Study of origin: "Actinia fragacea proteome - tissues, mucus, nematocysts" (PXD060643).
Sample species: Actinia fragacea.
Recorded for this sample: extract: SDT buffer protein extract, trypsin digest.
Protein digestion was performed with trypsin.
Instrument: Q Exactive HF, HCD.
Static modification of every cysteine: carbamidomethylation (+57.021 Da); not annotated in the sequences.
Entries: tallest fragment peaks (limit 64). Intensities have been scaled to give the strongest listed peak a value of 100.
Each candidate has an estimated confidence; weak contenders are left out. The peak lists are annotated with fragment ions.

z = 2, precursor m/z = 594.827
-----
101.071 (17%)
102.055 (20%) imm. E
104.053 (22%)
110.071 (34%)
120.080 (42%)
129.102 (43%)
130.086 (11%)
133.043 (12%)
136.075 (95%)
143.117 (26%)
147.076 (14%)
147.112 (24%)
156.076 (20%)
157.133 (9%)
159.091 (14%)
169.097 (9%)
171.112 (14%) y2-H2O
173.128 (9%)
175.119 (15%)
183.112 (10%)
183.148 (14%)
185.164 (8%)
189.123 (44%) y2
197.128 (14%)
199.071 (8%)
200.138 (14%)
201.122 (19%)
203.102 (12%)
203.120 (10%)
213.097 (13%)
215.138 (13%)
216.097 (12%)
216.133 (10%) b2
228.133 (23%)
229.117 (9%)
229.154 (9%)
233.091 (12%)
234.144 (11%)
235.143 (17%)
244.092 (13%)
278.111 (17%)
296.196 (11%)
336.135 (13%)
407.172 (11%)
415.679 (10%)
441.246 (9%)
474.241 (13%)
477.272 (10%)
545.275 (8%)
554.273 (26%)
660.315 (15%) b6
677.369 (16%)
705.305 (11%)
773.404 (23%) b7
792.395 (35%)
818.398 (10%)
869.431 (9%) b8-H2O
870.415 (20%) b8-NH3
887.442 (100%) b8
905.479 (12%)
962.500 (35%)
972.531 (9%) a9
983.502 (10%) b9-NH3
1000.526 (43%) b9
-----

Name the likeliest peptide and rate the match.
SKLEDSLNIVA, secure, 99%

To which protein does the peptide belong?
Rootletin-like isoform X1 (LOC116290534, A0A6P8HCS5, Actinia tenebrosa), residues 2081 to 2091.

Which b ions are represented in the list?
b2, b6, b7, b8 and b9.